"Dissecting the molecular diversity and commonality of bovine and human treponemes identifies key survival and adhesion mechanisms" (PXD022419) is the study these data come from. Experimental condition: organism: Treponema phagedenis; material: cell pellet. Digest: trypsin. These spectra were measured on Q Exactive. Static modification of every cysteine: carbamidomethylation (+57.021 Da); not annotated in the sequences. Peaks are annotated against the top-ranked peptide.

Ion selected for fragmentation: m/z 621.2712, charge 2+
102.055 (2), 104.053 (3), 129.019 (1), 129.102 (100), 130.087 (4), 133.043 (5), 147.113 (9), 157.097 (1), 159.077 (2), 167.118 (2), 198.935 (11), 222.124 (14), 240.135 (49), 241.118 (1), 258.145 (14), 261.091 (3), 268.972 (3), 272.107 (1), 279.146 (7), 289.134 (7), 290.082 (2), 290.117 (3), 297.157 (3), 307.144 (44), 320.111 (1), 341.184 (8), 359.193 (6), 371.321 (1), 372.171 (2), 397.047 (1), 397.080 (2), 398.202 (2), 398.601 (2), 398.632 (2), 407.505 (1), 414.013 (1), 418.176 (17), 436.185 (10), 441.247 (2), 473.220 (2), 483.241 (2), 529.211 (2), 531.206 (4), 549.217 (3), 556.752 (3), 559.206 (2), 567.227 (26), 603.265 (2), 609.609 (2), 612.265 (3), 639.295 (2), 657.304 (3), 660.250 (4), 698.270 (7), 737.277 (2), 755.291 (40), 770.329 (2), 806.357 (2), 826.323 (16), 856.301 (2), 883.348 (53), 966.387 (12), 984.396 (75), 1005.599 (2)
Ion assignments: 102.055 -> a1 | 104.053 -> immonium M | 129.102 -> y1-H2O | 130.087 -> y1-NH3 | 133.043 -> immonium C(cam) | 147.113 -> y1 | 159.077 -> int TG | 240.135 -> b2-H2O | 241.118 -> b2-NH3 | 258.145 -> b2 | 261.091 -> int ME | 289.134 -> y2-H2O | 290.082 -> int EC | 290.117 -> y2-NH3 | 307.144 -> y2 | 320.111 -> int GMM | 341.184 -> b3-H2O | 359.193 -> b3 | 398.202 -> b4-H2O | 418.176 -> y3-H2O | 436.185 -> y3 | 549.217 -> y4-H2O | 556.752 -> y10²⁺ | 567.227 -> y4 | 612.265 -> precursor-H2O²⁺ | 657.304 -> b7-H2O | 698.270 -> y5 | 737.277 -> y6-H2O | 755.291 -> y6 | 806.357 -> b8 | 826.323 -> y7 | 883.348 -> y8 | 966.387 -> y9-H2O | 984.396 -> y9
Candidate: EKTGAGMMECK
Assignment confidence: 0.99
Molecular formula: C48H84N14O18S3
Precursor error: +2.3 ppm
Intensity explained: 86%
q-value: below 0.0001
Neutral mass: 1240.528 Da